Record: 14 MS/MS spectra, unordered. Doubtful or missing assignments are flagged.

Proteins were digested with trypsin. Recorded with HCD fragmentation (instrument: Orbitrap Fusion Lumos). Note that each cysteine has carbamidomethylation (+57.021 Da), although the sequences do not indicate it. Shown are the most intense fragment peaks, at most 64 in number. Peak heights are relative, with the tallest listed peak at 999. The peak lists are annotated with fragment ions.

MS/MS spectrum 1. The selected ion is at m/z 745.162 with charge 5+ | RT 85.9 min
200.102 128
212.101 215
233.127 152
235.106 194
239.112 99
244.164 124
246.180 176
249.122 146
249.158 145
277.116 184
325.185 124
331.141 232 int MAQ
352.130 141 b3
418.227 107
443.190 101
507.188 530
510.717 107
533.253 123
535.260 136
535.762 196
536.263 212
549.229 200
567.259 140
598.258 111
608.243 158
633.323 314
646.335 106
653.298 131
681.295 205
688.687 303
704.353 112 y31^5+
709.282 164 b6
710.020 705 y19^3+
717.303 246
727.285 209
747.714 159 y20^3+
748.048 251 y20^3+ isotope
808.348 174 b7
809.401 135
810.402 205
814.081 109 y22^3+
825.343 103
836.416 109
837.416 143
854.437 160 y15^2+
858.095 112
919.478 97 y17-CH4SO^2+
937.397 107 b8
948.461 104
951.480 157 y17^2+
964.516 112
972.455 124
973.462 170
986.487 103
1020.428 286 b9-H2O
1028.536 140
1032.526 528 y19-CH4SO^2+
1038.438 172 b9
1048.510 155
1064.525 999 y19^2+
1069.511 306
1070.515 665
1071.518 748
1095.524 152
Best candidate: M(+15.99)GFIEDVETIMAQIPEGHQTALFSATM(+15.99)PEAIRR (prob. 35%)

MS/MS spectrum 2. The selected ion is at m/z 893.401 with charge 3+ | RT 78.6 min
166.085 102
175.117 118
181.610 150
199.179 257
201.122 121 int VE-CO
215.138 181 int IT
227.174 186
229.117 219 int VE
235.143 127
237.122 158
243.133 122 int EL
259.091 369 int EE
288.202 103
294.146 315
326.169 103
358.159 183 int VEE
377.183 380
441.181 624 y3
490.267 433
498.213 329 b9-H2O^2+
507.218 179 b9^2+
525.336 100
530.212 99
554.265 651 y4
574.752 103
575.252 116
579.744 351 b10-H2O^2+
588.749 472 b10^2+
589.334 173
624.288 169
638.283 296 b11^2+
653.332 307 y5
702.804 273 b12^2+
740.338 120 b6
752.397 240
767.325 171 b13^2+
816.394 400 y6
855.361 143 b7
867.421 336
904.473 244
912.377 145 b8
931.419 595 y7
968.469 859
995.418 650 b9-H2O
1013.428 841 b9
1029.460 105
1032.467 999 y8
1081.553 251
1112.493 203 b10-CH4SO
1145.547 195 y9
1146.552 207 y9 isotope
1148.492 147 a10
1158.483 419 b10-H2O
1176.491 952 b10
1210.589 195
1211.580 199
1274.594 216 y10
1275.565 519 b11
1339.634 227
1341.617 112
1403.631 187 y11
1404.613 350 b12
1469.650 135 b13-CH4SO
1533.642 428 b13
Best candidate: VM(+15.99)ELHNDGTYVEEITDYVLMM(+31.99)K (prob. 50%); or VM(+15.99)ELHNDGTYVEEITDYVLM(+31.99)MK (prob. 35%)
The site of the modification is ambiguous.

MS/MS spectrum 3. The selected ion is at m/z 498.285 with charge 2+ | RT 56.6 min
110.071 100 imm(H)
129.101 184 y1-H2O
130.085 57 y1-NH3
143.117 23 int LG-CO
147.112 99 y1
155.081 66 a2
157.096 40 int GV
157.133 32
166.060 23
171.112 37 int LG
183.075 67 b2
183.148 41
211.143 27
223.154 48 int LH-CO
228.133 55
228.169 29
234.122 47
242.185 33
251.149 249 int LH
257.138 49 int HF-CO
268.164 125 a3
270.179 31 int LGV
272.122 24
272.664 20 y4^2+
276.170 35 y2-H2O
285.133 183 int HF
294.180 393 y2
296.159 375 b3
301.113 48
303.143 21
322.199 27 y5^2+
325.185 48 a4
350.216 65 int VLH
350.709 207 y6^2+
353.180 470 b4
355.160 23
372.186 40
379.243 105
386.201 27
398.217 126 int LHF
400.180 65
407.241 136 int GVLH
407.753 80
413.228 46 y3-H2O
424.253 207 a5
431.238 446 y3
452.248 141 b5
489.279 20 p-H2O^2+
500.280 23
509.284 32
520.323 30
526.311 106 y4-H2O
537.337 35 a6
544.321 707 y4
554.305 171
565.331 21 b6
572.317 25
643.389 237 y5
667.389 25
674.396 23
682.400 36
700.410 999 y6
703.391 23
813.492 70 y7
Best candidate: (-18.01)-EALGVLHFK (prob. 75%)

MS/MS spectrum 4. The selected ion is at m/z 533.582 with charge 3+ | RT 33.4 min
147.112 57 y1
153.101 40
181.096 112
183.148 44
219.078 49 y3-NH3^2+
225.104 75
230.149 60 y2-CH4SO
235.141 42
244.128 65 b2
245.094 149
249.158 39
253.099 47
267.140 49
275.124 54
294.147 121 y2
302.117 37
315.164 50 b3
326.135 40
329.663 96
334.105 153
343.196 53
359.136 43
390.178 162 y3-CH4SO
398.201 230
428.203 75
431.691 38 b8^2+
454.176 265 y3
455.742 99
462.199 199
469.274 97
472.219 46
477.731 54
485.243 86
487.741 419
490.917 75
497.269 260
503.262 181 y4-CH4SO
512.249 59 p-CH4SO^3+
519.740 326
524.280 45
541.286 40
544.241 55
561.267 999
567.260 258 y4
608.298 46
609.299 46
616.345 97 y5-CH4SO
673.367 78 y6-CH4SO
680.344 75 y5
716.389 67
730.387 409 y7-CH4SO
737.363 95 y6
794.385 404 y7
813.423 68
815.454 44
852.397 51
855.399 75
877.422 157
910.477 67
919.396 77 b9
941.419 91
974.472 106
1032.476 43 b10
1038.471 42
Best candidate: KDAMVPM(+31.99)GGLLCM(+15.99)K (prob. 45%); or KDAM(+31.99)VPMGGLLCM(+15.99)K (prob. 45%)
The site of the modification is ambiguous.

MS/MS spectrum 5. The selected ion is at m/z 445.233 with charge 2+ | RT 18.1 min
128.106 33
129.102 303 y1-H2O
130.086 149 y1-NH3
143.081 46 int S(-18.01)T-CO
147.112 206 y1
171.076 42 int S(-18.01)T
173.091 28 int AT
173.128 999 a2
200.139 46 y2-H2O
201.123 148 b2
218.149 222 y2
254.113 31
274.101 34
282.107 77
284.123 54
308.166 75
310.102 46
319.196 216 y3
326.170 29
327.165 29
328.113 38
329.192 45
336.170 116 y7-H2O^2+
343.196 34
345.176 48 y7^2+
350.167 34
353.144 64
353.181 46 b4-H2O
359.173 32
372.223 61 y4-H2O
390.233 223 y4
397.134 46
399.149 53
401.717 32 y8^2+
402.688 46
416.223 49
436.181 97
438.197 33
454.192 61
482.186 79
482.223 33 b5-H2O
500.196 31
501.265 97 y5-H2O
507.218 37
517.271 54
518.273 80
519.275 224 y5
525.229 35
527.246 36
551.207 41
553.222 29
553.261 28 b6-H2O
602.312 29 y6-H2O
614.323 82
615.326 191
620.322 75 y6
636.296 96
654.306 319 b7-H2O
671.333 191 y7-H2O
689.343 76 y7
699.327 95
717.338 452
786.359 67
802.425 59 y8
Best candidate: SLS(-18.01)TEATAK (prob. 85%); or SLST(-18.01)EATAK (prob. 5%)
The site of the modification is ambiguous.
Bonds covered: 8 of 8

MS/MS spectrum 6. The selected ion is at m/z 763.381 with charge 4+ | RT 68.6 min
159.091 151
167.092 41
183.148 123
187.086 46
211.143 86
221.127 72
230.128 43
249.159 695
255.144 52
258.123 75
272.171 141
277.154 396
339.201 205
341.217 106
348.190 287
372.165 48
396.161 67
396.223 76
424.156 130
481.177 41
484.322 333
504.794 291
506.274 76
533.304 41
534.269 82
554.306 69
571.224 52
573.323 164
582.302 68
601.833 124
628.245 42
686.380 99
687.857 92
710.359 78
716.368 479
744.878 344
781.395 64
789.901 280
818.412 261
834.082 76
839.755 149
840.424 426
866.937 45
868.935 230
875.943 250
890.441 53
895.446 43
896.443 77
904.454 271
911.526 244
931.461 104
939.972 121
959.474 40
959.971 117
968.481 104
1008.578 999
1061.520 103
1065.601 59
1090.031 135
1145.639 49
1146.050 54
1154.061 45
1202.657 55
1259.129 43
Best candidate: no reliable match

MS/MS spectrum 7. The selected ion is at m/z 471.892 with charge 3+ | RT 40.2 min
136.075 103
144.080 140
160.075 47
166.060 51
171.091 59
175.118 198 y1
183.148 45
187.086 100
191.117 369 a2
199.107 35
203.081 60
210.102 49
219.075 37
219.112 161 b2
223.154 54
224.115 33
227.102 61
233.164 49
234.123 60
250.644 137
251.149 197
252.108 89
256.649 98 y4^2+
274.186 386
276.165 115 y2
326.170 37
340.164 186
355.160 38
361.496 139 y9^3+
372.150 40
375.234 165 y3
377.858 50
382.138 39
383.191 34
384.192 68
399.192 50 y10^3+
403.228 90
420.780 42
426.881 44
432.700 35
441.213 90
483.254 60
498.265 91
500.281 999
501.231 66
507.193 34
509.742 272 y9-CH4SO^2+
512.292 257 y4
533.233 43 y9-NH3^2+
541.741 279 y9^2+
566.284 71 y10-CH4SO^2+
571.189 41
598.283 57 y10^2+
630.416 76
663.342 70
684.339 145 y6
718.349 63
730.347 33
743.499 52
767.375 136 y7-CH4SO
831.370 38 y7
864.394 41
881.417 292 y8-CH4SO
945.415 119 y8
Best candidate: AFLHNM(+15.99)GDHVTR (prob. 99%)
Bonds covered: 9 of 11
Cleavage: one end was not made by the enzyme

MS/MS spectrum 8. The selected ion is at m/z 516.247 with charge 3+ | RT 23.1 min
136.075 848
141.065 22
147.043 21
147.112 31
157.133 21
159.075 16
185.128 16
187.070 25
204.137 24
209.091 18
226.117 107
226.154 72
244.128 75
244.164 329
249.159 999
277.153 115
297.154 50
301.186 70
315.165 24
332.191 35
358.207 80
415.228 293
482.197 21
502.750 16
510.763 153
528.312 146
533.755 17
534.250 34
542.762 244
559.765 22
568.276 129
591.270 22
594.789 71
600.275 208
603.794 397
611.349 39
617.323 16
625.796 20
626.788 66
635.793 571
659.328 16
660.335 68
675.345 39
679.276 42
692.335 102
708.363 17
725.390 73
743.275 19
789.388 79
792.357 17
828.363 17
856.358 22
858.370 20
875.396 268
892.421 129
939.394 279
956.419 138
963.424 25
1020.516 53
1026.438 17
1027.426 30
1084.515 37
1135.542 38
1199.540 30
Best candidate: not identified

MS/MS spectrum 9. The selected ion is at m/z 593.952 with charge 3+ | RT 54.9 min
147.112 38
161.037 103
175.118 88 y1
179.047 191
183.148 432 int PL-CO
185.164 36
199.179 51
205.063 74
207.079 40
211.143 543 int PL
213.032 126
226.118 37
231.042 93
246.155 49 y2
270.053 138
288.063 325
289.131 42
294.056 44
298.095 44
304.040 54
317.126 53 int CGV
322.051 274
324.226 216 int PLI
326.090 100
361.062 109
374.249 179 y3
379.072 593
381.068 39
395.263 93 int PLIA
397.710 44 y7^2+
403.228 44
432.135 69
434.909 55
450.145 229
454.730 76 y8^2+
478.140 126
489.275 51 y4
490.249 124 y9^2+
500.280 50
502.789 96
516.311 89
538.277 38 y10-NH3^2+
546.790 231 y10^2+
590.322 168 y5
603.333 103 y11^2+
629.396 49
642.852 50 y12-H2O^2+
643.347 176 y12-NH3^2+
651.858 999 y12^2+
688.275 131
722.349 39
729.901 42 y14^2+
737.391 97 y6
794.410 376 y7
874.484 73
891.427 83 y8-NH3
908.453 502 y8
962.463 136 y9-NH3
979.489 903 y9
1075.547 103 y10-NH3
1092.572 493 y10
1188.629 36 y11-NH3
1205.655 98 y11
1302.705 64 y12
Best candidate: CCGVPLIANGFTDKAR picked at isotope +1 (prob. 90%)
Bonds covered: 13 of 15

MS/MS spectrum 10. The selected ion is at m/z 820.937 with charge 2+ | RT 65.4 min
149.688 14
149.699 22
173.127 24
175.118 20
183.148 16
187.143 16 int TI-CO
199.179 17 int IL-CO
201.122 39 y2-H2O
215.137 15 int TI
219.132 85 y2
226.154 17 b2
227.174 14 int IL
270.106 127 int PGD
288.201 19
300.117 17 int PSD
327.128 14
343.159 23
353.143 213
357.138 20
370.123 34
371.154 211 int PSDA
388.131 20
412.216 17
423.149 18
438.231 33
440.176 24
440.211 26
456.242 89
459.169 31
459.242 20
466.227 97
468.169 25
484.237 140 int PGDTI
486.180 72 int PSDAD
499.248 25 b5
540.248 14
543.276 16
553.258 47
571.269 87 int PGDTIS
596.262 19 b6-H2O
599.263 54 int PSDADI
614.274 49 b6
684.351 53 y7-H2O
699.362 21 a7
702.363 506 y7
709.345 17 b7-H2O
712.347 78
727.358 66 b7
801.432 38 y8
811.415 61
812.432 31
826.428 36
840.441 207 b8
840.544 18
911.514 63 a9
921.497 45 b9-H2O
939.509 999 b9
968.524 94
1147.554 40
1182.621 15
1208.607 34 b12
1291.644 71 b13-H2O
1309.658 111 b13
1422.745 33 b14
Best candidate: KPSDADILVPGDTISL (prob. 99%)
Bonds covered: 9 of 15
Cleavage: one end was not made by the enzyme

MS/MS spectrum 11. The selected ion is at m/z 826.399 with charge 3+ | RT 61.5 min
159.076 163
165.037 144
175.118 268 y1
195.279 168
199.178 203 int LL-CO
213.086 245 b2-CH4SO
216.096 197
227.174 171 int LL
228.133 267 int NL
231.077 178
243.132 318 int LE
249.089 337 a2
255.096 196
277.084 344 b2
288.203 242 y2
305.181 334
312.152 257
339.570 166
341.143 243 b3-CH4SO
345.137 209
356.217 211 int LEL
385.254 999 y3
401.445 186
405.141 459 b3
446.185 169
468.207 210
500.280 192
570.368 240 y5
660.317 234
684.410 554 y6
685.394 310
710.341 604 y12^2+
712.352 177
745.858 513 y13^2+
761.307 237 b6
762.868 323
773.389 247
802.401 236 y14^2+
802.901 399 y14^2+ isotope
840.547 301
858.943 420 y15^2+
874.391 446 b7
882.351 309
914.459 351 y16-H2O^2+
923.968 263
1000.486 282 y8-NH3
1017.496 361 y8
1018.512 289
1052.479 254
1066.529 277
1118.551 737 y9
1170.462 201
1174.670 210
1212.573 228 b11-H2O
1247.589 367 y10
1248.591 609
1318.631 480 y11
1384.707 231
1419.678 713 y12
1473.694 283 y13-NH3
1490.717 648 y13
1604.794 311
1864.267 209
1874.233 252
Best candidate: M(+15.99)EQNLELLATAETW(+31.99)DNGKPIR (prob. 85%)
Bonds covered: 15 of 20

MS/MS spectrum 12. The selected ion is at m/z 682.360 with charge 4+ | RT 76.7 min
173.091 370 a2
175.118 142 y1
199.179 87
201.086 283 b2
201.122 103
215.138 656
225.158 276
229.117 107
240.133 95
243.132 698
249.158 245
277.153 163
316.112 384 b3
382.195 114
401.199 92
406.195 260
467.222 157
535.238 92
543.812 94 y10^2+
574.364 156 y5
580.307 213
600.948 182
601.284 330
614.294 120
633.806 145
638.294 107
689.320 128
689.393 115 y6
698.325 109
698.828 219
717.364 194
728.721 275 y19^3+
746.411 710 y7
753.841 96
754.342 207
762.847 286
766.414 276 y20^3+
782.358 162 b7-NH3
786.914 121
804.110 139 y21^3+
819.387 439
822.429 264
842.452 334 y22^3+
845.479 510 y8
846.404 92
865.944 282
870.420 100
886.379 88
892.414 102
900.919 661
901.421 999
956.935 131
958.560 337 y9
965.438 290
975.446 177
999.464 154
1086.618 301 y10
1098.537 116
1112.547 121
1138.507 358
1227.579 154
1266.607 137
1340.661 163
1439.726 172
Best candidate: AEDLLEQDRIDQ(+0.98)LVQLVGDKATVR picked at isotope +1 (prob. 45%); or AEDLLEQ(+0.98)DRIDQLVQLVGDKATVR picked at isotope +1 (prob. 40%); or AEDLLEQDRIDQLVQLVGDKATVR picked at isotope +2 (prob. 5%)
Either deamidation, or the instrument picked a heavier isotope.

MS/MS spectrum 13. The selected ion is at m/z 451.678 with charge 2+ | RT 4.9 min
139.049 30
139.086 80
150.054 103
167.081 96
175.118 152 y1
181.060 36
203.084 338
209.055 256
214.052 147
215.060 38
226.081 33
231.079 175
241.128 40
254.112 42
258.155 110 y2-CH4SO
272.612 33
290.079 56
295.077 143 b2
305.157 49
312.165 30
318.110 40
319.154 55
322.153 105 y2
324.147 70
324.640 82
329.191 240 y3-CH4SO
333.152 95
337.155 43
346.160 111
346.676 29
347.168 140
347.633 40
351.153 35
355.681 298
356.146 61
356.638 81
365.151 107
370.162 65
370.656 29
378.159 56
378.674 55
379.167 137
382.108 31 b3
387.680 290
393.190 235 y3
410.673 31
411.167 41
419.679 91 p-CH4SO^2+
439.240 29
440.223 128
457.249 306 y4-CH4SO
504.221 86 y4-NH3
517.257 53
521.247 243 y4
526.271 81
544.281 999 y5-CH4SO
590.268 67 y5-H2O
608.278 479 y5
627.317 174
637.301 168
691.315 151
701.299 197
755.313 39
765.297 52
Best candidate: MM(+31.99)SQAM(+15.99)R (prob. 45%); or M(+31.99)MSQAM(+15.99)R (prob. 45%)
The site of the modification is ambiguous.

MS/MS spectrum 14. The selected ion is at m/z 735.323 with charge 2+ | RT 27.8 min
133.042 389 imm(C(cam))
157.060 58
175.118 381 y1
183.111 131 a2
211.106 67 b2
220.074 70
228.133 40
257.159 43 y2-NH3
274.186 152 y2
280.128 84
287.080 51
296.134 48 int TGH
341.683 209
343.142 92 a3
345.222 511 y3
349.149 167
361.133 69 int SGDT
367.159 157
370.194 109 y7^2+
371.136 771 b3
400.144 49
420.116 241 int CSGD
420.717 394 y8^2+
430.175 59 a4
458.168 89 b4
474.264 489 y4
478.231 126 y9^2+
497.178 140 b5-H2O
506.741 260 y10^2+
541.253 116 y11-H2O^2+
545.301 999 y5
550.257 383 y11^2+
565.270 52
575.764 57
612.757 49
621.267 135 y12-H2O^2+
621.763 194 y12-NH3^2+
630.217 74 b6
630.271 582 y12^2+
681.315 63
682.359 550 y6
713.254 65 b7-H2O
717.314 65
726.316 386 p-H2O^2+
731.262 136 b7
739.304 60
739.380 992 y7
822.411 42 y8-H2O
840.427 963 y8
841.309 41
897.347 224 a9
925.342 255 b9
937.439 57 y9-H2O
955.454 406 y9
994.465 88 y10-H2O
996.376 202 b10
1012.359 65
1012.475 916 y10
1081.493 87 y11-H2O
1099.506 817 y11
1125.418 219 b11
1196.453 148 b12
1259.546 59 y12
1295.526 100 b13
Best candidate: (-18.01)-EVCSGDTGHAEAVR (prob. 75%)